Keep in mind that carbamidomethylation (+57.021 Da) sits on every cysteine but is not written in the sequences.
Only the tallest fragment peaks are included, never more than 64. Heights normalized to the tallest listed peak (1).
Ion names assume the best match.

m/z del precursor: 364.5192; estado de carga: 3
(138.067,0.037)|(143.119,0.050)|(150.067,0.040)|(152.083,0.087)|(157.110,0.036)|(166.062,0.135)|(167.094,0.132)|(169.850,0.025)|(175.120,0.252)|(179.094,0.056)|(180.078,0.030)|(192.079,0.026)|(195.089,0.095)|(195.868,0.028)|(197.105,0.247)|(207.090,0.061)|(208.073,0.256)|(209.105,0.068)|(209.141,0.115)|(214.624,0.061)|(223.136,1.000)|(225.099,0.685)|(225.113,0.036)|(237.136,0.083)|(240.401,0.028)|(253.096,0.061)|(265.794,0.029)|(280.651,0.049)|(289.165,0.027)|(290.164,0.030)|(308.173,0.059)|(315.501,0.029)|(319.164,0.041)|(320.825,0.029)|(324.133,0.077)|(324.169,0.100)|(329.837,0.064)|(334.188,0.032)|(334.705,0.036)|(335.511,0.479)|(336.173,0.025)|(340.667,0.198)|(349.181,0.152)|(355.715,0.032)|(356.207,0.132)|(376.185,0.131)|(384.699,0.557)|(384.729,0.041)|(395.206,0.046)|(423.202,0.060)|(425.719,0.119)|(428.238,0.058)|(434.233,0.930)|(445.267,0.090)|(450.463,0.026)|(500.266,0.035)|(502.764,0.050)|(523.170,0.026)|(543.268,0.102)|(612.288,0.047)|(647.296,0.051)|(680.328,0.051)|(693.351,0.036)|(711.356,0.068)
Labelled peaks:
y1	175.120
y3	445.267
y3++	223.136
y4++	280.651
y5++	349.181
y6++	384.699
y7++	434.233
y8++	502.764
y8+++	335.511
b2	225.099
b3	324.169
b4	395.206
b6	647.296
y1-H2O	157.110
y3-NH3	428.238
y3-NH3++	214.624
y4-NH3	543.268
y5-NH3	680.328
y5-NH3++	340.667
y6-NH3++	376.185
y7-NH3++	425.719
b2-H2O	207.090
a2	197.105
AH internal	209.105
HV-CO internal	209.141
HV internal	237.136
HD internal	253.096
HVA internal	308.173
AHD internal	324.133
VAHD internal	423.202
Best candidate: SHVAHDNRR (confidence 99%)
Modified residues: none | Error: -2.1 ppm | Protein match: RNA-binding protein 25 (LOC113492755, A0A7E5VD80) | Organism: Trichoplusia ni | Order not fixed by the main ion series: N7-R8

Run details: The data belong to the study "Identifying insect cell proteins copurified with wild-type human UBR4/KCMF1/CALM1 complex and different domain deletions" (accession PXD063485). Organism: Trichoplusia ni. The sample: strain: High Five cells; material: purified recombinant human UBR4/KCMF1/CALM1 complex with copurified insect proteins; extract: HisTrap affinity and size-exclusion purification. Proteolysis was carried out with trypsin. The fragmentation method was HCD, and the measurements were made on Orbitrap Exploris 480.